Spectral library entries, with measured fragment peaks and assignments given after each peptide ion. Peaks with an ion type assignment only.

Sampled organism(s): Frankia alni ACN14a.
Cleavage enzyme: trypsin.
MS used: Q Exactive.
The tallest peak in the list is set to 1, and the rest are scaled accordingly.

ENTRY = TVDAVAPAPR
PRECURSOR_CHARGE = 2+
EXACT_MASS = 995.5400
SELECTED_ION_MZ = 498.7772
m/z | Intensität | Zuordnung
70.066 | 0.083 | imm. P
72.082 | 0.069 | imm. V
74.061 | 0.071 | a1+
112.088 | 0.041 | imm. R-NH3
158.093 | 0.032 | y1-NH3+
159.076 | 0.047 | internal-DA-CO
173.129 | 1.000 | a2+
175.119 | 0.397 | y1+
187.071 | 0.033 | internal-DA
201.124 | 0.243 | b2+
255.145 | 0.073 | y2-NH3+
272.171 | 0.030 | y2+
286.140 | 0.059 | internal-VDA
316.151 | 0.159 | b3+
359.191 | 0.029 | a4+
369.177 | 0.049 | b4-H2O+
387.186 | 0.075 | b4+
423.234 | 0.035 | y4-NH3+
440.263 | 0.247 | y4+
511.300 | 0.301 | y5+
610.369 | 0.155 | y6+
681.405 | 0.159 | y7+
796.434 | 0.504 | y8+
Confidence: 0.99

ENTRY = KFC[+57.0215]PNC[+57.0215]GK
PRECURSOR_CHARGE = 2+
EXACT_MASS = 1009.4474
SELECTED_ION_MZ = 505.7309
m/z | Intensität | Zuordnung
70.066 | 0.038 | imm. P
84.081 | 1.000 | imm. K-NH3
101.108 | 0.122 | a1+
120.081 | 0.051 | imm. F
129.102 | 0.901 | y1-H2O+
130.087 | 0.039 | y1-NH3+
133.044 | 0.046 | imm. C(cam)
147.113 | 0.075 | y1+
186.123 | 0.026 | y2-H2O+
204.136 | 0.062 | y2+
258.160 | 0.043 | b2-H2O+
259.145 | 0.041 | b2-NH3+
276.171 | 0.085 | b2+
364.165 | 0.205 | y3+
372.136 | 0.113 | internal-C[+57.0215]PN
408.207 | 0.029 | a3+
436.199 | 0.044 | b3+
478.210 | 0.104 | y4+
497.218 | 0.138 | precursor-NH3++
558.241 | 0.041 | y5-NH3+
575.262 | 0.554 | y5+
718.272 | 0.096 | y6-NH3+
735.290 | 0.303 | y6+
882.360 | 0.249 | y7+
Confidence: 0.99

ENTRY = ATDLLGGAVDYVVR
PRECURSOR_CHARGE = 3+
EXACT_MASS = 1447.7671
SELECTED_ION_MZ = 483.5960
m/z | Intensität | Zuordnung
136.076 | 0.306 | imm. Y
143.118 | 0.093 | internal-LG-CO
145.097 | 0.117 | a2+
155.081 | 0.060 | b2-H2O+
158.093 | 0.048 | y1-NH3+
171.113 | 0.062 | internal-LG
173.092 | 0.123 | b2+
175.119 | 0.327 | y1+
186.087 | 0.075 | internal-GGA
187.107 | 0.056 | internal-VD-CO
201.124 | 0.134 | internal-DL-CO
215.103 | 0.081 | internal-VD
228.135 | 0.048 | internal-LGG
229.118 | 0.123 | internal-DL
251.103 | 0.156 | internal-DY-CO
257.161 | 0.125 | y2-NH3+
270.108 | 0.124 | b3-H2O+
274.187 | 0.250 | y2+
279.098 | 0.103 | internal-DY
285.155 | 0.029 | internal-GGAV
288.119 | 0.193 | b3+
299.172 | 0.042 | internal-LGGA
330.164 | 0.059 | internal-TDL
373.207 | 0.062 | a4+
373.255 | 0.332 | y3+
378.165 | 0.070 | internal-VDY
401.202 | 0.090 | b4+
496.274 | 0.029 | b5-H2O+
514.292 | 0.041 | b5+
536.320 | 0.606 | y4+
610.322 | 0.054 | b7-H2O+
628.330 | 0.088 | b7+
633.335 | 0.044 | y5-H2O+
651.346 | 1.000 | y5+
681.356 | 0.073 | b8-H2O+
699.368 | 0.082 | b8+
750.414 | 0.183 | y6+
821.447 | 0.033 | y7+
878.468 | 0.049 | y8+
935.496 | 0.170 | y9+
1048.582 | 0.030 | y10+
Confidence: 0.99

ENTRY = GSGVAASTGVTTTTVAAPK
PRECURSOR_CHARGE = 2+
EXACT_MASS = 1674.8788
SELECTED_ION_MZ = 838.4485
m/z | Intensität | Zuordnung
129.103 | 0.451 | y1-H2O+
147.113 | 0.128 | y1+
171.113 | 0.061 | internal-VA
184.072 | 0.326 | b3-H2O+
202.082 | 0.134 | b3+
226.155 | 0.066 | y2-H2O+
228.135 | 0.119 | internal-GVA
244.166 | 0.591 | y2+
273.156 | 0.696 | a4+
299.171 | 0.147 | internal-GVAA
301.150 | 0.200 | b4+
315.203 | 0.161 | y3+
344.195 | 0.352 | a5+
354.178 | 0.235 | b5-H2O+
372.188 | 0.304 | b5+
386.241 | 0.322 | y4+
415.231 | 0.300 | a6+
425.214 | 0.388 | b6-H2O+
443.225 | 0.207 | b6+
485.310 | 0.062 | y5+
512.245 | 0.178 | b7-H2O+
586.356 | 0.077 | y6+
687.401 | 0.075 | y7+
788.457 | 0.223 | y8+
889.498 | 0.732 | y9+
988.571 | 0.200 | y10+
1045.591 | 0.931 | y11+
1146.636 | 0.551 | y12+
1215.666 | 0.063 | y13-H2O+
1233.669 | 1.000 | y13+
1304.707 | 0.736 | y14+
1375.755 | 0.637 | y15+
Confidence: 0.99

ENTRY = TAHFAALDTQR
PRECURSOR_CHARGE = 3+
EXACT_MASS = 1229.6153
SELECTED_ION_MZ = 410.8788
m/z | Intensität | Zuordnung
86.097 | 1.000 | imm. L/I
88.040 | 0.043 | imm. D
101.072 | 0.037 | imm. Q
110.072 | 0.190 | imm. H
112.087 | 0.042 | imm. R-NH3
120.081 | 0.291 | imm. F
175.119 | 0.209 | y1+
201.124 | 0.049 | internal-LD-CO
209.104 | 0.037 | internal-AH
229.118 | 0.034 | internal-LD
285.134 | 0.048 | internal-HF
286.153 | 0.074 | y2-NH3+
291.146 | 0.020 | b6-H2O++
303.177 | 0.081 | y2+
310.152 | 0.109 | b3+
356.171 | 0.035 | internal-AHF
404.226 | 0.257 | y3+
427.210 | 0.044 | internal-AHFA
457.219 | 0.054 | b4+
500.262 | 0.018 | a5+
501.241 | 0.128 | y4-H2O+
519.253 | 0.426 | y4+
528.258 | 0.135 | b5+
581.284 | 0.058 | b6-H2O+
599.294 | 0.212 | b6+
632.334 | 0.068 | y5+
Confidence: 0.99

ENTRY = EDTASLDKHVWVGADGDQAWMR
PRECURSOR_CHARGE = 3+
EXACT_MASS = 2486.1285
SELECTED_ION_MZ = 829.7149
m/z | Intensität | Zuordnung
175.119 | 0.238 | y1+
217.082 | 0.146 | a2+
227.066 | 0.111 | b2-H2O+
245.076 | 0.142 | b2+
306.159 | 0.060 | y2+
328.113 | 0.156 | b3-H2O+
346.124 | 0.102 | b3+
399.151 | 0.076 | b4-H2O+
490.230 | 0.057 | b9-H2O++
492.242 | 0.054 | y3+
499.232 | 0.078 | b9++
548.767 | 0.112 | b10++
563.284 | 0.123 | y4+
632.805 | 0.053 | b11-H2O++
641.811 | 0.064 | b11++
691.335 | 0.318 | y5+
863.383 | 0.344 | y7+
978.411 | 0.243 | y8+
979.439 | 0.283 | b9-H2O+
1035.992 | 0.088 | y18++
1049.450 | 0.174 | y9+
1078.519 | 0.078 | b10-H2O+
1096.531 | 0.148 | b10+
1106.469 | 1.000 | y10+
1205.536 | 0.405 | y11+
1391.616 | 0.296 | y12+
1490.698 | 0.071 | y13+
Confidence: 0.99